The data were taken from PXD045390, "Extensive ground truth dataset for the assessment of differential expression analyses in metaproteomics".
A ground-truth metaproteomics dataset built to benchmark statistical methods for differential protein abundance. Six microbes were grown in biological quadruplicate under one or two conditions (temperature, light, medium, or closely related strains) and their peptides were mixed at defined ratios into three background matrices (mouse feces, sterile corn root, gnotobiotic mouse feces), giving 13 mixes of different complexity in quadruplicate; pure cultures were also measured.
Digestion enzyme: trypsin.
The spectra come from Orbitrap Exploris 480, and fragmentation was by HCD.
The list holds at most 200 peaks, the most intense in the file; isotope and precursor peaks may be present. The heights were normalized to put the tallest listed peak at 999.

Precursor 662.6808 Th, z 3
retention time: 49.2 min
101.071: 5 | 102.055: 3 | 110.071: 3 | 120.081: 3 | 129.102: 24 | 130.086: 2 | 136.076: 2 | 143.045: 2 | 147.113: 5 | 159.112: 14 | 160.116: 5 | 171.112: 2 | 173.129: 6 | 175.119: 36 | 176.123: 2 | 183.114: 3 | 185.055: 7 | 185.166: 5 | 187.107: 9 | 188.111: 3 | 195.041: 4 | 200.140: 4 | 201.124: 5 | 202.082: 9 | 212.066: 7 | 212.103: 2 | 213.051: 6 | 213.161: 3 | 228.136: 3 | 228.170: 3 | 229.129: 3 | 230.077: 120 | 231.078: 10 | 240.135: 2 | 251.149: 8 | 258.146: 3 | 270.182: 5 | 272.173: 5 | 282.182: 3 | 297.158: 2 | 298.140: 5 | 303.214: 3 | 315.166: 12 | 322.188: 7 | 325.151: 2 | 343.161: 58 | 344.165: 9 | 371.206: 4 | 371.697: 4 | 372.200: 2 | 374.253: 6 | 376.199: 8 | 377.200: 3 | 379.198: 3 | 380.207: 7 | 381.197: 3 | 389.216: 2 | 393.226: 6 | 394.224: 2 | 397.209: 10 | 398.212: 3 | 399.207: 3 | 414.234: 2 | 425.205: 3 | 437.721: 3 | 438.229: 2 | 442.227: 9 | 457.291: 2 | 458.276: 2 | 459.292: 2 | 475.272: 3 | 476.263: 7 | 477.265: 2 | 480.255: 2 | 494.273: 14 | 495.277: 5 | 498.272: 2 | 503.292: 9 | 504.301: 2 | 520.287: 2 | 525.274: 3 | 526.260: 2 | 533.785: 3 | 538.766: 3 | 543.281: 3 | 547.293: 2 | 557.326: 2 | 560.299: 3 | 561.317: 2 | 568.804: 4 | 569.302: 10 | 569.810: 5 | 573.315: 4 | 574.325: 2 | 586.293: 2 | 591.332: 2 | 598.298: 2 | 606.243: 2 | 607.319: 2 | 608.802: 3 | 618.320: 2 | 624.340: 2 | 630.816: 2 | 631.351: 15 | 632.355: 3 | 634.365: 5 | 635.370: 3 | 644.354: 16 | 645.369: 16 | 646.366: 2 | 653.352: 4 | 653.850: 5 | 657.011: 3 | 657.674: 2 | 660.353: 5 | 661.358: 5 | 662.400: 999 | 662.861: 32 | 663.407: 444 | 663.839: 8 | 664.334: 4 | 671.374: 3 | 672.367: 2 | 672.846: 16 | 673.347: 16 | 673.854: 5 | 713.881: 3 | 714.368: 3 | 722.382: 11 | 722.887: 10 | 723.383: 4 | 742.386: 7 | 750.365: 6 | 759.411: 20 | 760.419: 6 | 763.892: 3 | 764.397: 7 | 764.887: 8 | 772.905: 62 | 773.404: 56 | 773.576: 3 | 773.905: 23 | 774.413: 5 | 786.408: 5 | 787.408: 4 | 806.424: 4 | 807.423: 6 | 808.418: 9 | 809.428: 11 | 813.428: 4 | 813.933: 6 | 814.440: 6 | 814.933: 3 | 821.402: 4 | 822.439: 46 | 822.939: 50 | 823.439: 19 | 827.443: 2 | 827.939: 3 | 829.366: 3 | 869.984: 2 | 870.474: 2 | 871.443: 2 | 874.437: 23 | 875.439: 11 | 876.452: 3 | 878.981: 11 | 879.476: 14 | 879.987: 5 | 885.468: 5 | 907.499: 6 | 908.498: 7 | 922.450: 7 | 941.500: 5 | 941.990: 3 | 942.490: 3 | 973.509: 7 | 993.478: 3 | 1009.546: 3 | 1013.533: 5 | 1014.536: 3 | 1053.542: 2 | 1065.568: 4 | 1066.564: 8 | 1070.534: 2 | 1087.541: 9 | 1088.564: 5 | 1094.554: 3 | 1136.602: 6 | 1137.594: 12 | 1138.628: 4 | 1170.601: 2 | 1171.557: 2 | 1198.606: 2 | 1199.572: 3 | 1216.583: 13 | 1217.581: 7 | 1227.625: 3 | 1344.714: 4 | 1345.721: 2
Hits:
1. DNLVTVKENVDQQEAKR	secure
Mods: none; Chemical formula: C82H140N26O31; Precursor error: +1.4 ppm; Bond coverage: 15 of 16; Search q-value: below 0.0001
Assignments: immonium Q (101.071); immonium E (102.055); VT-CO internal (173.129); y1 (175.119); y1 isotope (176.123); VT-H2O internal (183.114); LV-CO internal (185.166); AK internal (200.140); VT internal (201.124); a2 (202.082); b2-H2O (212.066); b2-NH3 (213.051); LV internal (213.161); NL internal (228.136); VK internal (228.170); b2 (230.077); b2 isotope (231.078); KE-H2O internal (240.135); KE internal (258.146); y2 (303.214); a3 (315.166); b3-H2O (325.151); b3 (343.161); b3 isotope (344.165); y6-H2O++ (371.206); y6-NH3++ (371.697); y6-NH3++ isotope (372.200); y3 (374.253); y6++ (380.207); a4 (414.234); b4-NH3 (425.205); y7++ (437.721); b4 (442.227); y4 (503.292); y4 isotope (504.301); b5 (543.281); y10++ (608.802); b6-H2O (624.340); y5 (631.351); y5 isotope (632.355); p-NH3+++ (657.011); y11++ (672.846); y11++ isotope (673.347); y11++ 2nd isotope (673.854); y12++ (722.382); y12++ isotope (722.887); y12++ 2nd isotope (723.383); y6 (759.411); y6 isotope (760.419); y13-H2O++ (763.892); y13-NH3++ (764.397); y13++ (772.905); y13++ isotope (773.404); y13++ 2nd isotope (773.905); y13++ 3rd isotope (774.413); y14-H2O++ (813.428); y14-NH3++ (813.933); y14-NH3++ isotope (814.440); y14++ (822.439); y14++ isotope (822.939); y14++ 2nd isotope (823.439); y15-H2O++ (869.984); y15-NH3++ (870.474); y7 (874.437); y7 isotope (875.439); y15++ (878.981); y15++ isotope (879.476); y8 (973.509); b9 (1013.533); b9 isotope (1014.536); y9-NH3 (1070.534); y9 (1087.541); y10-NH3 (1199.572); y10 (1216.583); y10 isotope (1217.581); b11 (1227.625)